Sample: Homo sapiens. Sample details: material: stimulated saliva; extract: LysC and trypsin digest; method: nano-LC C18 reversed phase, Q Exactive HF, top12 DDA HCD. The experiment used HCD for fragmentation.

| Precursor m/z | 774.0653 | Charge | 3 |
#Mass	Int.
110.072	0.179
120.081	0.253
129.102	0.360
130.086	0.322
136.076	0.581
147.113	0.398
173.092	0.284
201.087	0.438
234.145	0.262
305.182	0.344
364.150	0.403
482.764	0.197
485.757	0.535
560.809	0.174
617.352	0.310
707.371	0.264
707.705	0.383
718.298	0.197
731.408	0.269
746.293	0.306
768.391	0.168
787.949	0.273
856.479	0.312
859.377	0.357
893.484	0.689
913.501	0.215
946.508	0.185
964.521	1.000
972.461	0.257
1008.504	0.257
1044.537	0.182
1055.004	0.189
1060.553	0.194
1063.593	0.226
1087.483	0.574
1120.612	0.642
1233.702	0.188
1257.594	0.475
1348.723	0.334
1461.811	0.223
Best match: AEYMNHLIDIGVAGFRIDASK (0.50); alternatively AEYMNHLIDIGVAGFRLDASK (0.50)
Mass alone cannot separate the I and L versions.
Measured neutral mass: 2319.174 Da
Explained peaks (first sequence):
m/z 110.07: imm. H
m/z 120.08: imm. F
m/z 129.10: y1-H2O
m/z 130.09: y1-NH3
m/z 136.08: imm. Y
m/z 147.11: y1
m/z 173.09: a2
m/z 201.09: b2
m/z 234.15: y2
m/z 305.18: y3
m/z 364.15: b3
m/z 482.76: y9++
m/z 560.81: y11++
m/z 617.35: y12++
m/z 707.37: y19+++
m/z 707.71: y19+++ M+1
m/z 718.30: a6
m/z 731.41: y14++
m/z 746.29: b6
m/z 768.39: p-NH3+++
m/z 787.95: y15++
m/z 856.48: y16++
m/z 859.38: b7
m/z 893.48: y8
m/z 913.50: y17++
m/z 946.51: y9-H2O
m/z 964.52: y9
m/z 972.46: b8
m/z 1008.50: b18++
m/z 1060.55: y19++
m/z 1063.59: y10
m/z 1087.48: b9
m/z 1120.61: y11
m/z 1233.70: y12
m/z 1257.59: b11
m/z 1348.72: y13
m/z 1461.81: y14